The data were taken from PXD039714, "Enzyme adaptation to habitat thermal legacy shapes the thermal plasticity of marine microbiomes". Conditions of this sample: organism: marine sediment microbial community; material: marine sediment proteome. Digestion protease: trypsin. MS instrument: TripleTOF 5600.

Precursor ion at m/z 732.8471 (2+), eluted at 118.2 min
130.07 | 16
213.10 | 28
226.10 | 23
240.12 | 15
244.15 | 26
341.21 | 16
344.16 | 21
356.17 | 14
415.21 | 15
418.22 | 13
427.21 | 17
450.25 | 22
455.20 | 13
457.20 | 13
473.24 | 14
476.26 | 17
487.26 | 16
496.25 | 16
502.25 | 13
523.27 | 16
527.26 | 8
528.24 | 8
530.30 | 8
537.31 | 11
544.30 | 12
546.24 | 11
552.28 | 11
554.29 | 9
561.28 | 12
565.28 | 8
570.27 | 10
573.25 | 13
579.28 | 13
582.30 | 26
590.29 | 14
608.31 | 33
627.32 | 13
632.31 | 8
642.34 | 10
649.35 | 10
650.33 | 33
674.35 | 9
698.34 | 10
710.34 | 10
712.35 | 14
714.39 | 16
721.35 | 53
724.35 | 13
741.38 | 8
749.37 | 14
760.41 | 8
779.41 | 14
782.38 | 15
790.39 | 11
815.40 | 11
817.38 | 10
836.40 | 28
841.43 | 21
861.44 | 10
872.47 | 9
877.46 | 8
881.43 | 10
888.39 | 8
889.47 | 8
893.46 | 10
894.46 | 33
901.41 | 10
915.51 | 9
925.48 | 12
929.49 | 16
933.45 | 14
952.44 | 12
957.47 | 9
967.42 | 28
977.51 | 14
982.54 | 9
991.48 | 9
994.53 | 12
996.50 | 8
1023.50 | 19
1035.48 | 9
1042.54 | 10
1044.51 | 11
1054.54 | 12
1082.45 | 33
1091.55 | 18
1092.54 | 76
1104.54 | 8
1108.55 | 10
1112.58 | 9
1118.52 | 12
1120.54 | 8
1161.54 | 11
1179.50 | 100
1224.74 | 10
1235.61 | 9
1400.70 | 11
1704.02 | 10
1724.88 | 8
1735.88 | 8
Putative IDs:
1. VSVPDMDAAEAFGR (prob. 0.99)
Modifications: none
Intensity explained: 21%
Cleavages seen: 8 of 13
Measured neutral mass: 1463.680 Da
Order taken from the database: V1-V3, A11-R14
Fragment ions:
| m/z | ion |
|---|---|
| 450.25 | y4 |
| 561.28 | y5-H2O |
| 579.28 | y5 |
| 632.31 | y6-H2O |
| 650.33 | y6 |
| 721.35 | y7 |
| 836.40 | y8 |
| 967.42 | y9 |
| 1082.45 | y10 |
| 1179.50 | y11 |